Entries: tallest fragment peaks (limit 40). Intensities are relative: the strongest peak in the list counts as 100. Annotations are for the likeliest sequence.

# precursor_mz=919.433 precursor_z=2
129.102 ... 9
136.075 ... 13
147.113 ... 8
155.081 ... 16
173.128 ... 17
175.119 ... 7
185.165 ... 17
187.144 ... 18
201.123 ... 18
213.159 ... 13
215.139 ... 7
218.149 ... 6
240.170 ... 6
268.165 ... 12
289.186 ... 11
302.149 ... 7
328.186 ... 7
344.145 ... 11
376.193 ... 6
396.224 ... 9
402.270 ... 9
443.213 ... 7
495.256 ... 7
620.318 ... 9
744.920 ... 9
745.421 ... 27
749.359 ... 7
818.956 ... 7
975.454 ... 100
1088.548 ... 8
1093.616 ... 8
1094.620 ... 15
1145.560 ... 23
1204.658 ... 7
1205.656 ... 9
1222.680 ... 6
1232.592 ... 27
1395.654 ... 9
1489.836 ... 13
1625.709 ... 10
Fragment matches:
- y1, 175.119
- y3, 376.193
- y5, 620.318
- y6, 749.359
- y8, 975.454
- y9, 1088.548
- y10, 1145.560
- y11, 1232.592
- y12, 1395.654
- y14, 1625.709
- b2, 213.159
- b3, 328.186
- b4, 443.213
- a2, 185.165
- int(GLP), 268.165
- int(LDD), 344.145
- immonium Y, 136.075
Proposed peptide: VLDDYSGLPEEMLNSR
P(correct): 99%
Modified residues: none; Molecular formula: C78H124N20O29S; Matched intensity: 53%; Bonds covered: 11 of 15; Species: Acetivibrio thermocellus

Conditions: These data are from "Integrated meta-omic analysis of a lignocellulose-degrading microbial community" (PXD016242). Conditions of this sample: organism: SEM1b microbial consortium (Ruminiclostridium thermocellum, Coprothermobacter proteolyticus, Methanothermobacter thermautotrophicus and others); material: cells from culture; medium: spruce cellulose medium; time: 18 h. Protease used: trypsin. How were the spectra acquired? On Q Exactive, using HCD.